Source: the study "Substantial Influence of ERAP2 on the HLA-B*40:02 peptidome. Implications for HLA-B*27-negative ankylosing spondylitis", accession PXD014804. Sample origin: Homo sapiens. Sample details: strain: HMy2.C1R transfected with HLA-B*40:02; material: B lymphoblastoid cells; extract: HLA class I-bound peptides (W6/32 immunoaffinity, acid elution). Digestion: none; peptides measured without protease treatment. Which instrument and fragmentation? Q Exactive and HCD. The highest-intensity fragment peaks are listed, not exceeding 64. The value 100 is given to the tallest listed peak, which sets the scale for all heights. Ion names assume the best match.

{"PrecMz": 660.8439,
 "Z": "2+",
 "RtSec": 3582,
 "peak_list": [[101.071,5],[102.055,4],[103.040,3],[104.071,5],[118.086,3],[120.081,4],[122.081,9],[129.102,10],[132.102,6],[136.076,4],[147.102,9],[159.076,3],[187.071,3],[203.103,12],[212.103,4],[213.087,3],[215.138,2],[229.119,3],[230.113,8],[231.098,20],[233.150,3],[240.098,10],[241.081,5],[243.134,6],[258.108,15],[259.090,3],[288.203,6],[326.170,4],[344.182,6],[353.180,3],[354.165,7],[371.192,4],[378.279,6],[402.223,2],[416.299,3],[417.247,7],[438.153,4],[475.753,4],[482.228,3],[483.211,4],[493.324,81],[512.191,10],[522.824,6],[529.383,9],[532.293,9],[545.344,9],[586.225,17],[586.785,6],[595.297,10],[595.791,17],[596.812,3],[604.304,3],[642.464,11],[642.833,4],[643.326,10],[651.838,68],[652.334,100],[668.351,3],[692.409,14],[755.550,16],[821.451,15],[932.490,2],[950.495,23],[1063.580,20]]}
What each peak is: 652.334 [precursor-17^2] | 651.838 [precursor-18^2] | 950.495 [y7] | 1063.580 [y8] | 231.098 [internal EE-28] | 821.451 [y6] | 258.108 [b2] | 692.409 [y5] | 240.098 [b2-18] | 595.297 [b9^2] | 532.293 [y8^2] | 545.344 [y4] | 230.113 [a2] | 354.165 [b3-17] | 417.247 [y3] | 243.134 [internal EI] | 132.102 [y1] | 288.203 [y2] | 586.785 [b9-17^2] | 241.081 [b2-17] | 101.071 [a1] | 475.753 [y7^2] | 371.192 [b3] | 120.081 [immonium F] | 102.055 [immonium E] | 483.211 [b4-17] | 353.180 [b3-18] | 482.228 [b4-18] | 259.090 [internal EE] | 596.812 [y9^2] | 215.138 [internal EI-28] | 402.223 [y6-18^2] | 932.490 [y7-18]
Top candidate: QEIEEFKERL (confidence 0.99)
Modifications: none | Precursor mass error: +0.8 ppm | Share of listed intensity explained: 59% | Bond coverage: 9 of 9 | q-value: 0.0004 | Residues whose order the peaks leave open: none